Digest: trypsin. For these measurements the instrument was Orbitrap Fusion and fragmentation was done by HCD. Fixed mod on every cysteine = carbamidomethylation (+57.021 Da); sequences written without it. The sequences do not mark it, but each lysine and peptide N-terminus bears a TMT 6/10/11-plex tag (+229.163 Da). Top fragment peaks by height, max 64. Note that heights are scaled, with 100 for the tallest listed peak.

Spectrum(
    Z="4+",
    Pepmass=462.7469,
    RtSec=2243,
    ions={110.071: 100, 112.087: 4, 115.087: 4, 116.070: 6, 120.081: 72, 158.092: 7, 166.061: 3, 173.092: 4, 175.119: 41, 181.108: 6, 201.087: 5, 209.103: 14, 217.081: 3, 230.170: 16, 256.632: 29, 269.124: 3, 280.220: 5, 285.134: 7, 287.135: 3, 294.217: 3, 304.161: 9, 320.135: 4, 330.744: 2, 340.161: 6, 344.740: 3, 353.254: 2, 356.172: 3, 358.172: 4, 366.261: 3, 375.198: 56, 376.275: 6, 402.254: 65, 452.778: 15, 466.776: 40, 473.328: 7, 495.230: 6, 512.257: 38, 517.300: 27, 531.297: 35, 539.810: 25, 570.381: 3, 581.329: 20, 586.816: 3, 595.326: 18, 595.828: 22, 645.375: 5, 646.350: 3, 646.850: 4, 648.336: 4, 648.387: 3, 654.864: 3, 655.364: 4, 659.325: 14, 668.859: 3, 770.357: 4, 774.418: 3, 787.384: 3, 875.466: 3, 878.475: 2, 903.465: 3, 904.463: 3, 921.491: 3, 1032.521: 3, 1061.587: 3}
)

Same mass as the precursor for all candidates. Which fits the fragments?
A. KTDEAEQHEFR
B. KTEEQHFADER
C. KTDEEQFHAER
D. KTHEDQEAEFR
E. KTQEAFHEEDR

C. Totals of matched b and y ions: 5 for A, 4 for B, 15 for C, 3 for D and 3 for E.

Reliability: firm
Fragment assignments:
mz,ion
110.071,imm(H)
112.087,imm(R-NH3)
120.081,imm(F)
158.092,y(1)-NH3
173.092,int(AE-CO)
175.119,y(1)
181.108,int(HA-CO)
201.087,int(AE)
209.103,int(HA)
217.081,int(TD)
230.170,whole tag
256.632,y(4)^2+
285.134,int(FH)
287.135,y(2)-NH3
294.217,b(1)^2+
304.161,y(2)
344.740,b(2)^2+
356.172,int(FHA)
358.172,y(3)-NH3
375.198,y(3)
402.254,b(3)^2+
466.776,b(4)^2+
495.230,y(4)-NH3
512.257,y(4)
531.297,b(5)^2+
586.816,b(6)-NH3^2+
595.326,b(6)^2+
595.828,b(6)^2+ 13C
659.325,y(5)
668.859,b(7)^2+
770.357,y(6)-NH3
787.384,y(6)
1061.587,b(5)